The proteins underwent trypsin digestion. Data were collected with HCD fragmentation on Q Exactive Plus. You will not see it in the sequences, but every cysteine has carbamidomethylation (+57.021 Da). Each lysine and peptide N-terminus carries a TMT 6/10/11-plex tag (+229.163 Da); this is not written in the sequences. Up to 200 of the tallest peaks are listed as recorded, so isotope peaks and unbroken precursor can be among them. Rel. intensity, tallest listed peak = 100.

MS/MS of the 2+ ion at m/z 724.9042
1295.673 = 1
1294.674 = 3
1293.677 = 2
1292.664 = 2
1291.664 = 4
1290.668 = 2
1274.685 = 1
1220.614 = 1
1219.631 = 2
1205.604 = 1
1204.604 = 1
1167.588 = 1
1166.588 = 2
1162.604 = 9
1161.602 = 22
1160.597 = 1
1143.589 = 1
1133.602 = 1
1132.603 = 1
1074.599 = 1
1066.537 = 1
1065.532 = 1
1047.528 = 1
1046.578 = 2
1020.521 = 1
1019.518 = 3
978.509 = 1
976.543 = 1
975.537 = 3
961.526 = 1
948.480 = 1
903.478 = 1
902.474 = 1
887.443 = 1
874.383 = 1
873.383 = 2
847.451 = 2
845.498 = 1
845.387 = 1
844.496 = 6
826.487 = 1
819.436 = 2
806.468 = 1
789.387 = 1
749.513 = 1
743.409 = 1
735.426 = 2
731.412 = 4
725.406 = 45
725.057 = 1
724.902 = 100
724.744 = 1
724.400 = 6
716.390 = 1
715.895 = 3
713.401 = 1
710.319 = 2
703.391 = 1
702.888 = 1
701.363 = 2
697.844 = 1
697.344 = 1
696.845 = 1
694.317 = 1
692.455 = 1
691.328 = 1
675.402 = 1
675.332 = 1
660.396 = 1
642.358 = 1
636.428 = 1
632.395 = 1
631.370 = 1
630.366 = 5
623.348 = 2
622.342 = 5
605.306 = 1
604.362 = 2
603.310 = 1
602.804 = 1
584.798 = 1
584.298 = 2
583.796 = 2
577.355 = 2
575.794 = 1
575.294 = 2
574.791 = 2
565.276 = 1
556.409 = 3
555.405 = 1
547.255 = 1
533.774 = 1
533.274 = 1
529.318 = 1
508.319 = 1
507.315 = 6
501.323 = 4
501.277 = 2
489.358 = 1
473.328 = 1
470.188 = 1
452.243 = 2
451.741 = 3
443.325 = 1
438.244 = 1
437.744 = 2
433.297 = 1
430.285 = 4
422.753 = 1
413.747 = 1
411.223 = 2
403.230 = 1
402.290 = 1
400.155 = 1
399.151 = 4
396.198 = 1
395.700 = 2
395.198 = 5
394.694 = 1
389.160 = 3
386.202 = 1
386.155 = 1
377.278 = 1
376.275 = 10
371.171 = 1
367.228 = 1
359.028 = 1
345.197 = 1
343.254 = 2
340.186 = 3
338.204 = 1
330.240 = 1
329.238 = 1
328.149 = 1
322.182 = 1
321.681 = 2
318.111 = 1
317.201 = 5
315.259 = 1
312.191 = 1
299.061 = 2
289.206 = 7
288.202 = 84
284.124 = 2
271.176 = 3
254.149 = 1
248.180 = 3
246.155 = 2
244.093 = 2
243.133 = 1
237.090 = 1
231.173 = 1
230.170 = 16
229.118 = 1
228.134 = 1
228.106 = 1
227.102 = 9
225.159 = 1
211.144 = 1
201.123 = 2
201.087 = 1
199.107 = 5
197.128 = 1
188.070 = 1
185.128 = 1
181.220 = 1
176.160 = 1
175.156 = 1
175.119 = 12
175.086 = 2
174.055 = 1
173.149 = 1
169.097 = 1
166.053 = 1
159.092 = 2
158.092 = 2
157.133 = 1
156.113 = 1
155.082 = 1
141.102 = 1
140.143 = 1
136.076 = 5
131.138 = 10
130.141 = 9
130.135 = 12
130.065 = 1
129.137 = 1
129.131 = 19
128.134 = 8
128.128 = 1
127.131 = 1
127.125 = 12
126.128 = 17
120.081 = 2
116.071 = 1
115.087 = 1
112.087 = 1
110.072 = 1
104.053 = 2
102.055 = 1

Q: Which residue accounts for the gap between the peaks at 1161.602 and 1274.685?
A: The peaks are 113.083 apart, matching leucine or isoleucine (L/I) with residue mass 113.084.

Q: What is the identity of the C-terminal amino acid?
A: Arginine, symbol R.

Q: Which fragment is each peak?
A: 175.119 is y1; 288.202 is y2; 403.230 is y3; 605.306 is y5; 819.436 is y7; 948.480 is y8; 1019.518 is y9; 1132.603 is y10; 317.201 is b1; 430.285 is b2; 501.323 is b3; 630.366 is b4; 731.412 is b5; 844.496 is b6; 975.537 is b7; 1046.578 is b8; 1161.602 is b9; 1274.685 is b10; 158.092 is y1-NH3; 271.176 is y2-NH3; 386.202 is y3-NH3; 701.363 is y6-NH3; 713.401 is b5-H2O; 826.487 is b6-H2O; 1143.589 is b9-H2O; 402.290 is a2; 473.328 is a3; 1133.602 is a9; 715.895 is precursor-H2O++; 724.902 is precursor++; 157.133 is int. LA-CO; 185.128 is int. LA; 201.087 is int. AE; 201.123 is int. DI-CO; 229.118 is int. DI; 318.111 is int. MAD; 102.055 is E immonium; 104.053 is M immonium; 112.087 is R-NH3 immonium; 230.170 is intact tag; 126.128 is reporter ion; 127.125 is reporter ion; 127.131 is reporter ion; 128.128 is reporter ion; 128.134 is reporter ion; 129.131 is reporter ion; 129.137 is reporter ion; 130.135 is reporter ion; 130.141 is reporter ion; 131.138 is reporter ion; 231.173 is intact tag isotope; 289.206 is y2 isotope; 631.370 is b4 isotope; 725.406 is precursor++ isotope; 845.498 is b6 isotope; 976.543 is b7 isotope; 1020.521 is y9 isotope; 1162.604 is b9 isotope

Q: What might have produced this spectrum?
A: SLAETLMADIR (99%)

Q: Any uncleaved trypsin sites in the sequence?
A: None were missed.